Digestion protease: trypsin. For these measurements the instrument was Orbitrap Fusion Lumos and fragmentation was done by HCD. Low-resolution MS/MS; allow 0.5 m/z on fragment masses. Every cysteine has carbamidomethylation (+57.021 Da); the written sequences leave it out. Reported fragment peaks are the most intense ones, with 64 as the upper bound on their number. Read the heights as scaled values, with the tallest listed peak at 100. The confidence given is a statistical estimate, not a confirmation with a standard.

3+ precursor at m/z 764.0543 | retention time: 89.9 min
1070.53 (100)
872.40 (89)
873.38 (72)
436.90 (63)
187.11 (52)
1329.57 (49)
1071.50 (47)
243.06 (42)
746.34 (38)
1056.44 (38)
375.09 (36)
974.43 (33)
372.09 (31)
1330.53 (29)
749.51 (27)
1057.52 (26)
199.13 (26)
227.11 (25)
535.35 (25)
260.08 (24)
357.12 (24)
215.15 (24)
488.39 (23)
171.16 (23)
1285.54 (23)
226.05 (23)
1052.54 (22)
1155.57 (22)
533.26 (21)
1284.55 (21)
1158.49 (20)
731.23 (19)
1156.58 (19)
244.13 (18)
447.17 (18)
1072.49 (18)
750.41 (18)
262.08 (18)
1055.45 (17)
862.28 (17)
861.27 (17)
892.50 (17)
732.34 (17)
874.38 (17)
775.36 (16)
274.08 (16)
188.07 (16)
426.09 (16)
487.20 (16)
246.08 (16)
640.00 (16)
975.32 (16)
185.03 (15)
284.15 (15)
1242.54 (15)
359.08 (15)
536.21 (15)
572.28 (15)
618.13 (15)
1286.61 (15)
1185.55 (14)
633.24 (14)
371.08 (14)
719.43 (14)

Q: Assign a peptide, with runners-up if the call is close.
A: TLCLTCIVSGDPTPEISWLK
Match confidence: 0.99
Could also be: -

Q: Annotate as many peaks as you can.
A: {"187.11": "a2", "215.15": "b2", "243.06": "y2-NH3", "260.08": "y2", "357.12": "b3-H2O", "375.09": "b3", "436.90": "y7 2+", "487.20": "y8 2+", "533.26": "y4", "731.23": "b6-H2O", "775.36": "y6", "862.28": "b7", "872.40": "y7", "1052.54": "y9-H2O", "1070.53": "y9", "1071.50": "y9 isotope", "1185.55": "y10", "1242.54": "y11", "1329.57": "y12", "1330.53": "y12 isotope"}

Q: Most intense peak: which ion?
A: mz=1070.53; ion=y9; description=the last 9 residues (PTPEISWLK), charge 1+

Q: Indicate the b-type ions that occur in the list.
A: b2, b3 and b7.

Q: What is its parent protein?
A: Myomesin-3 (MYOM3, Q5VTT5), residues 1351 to 1370.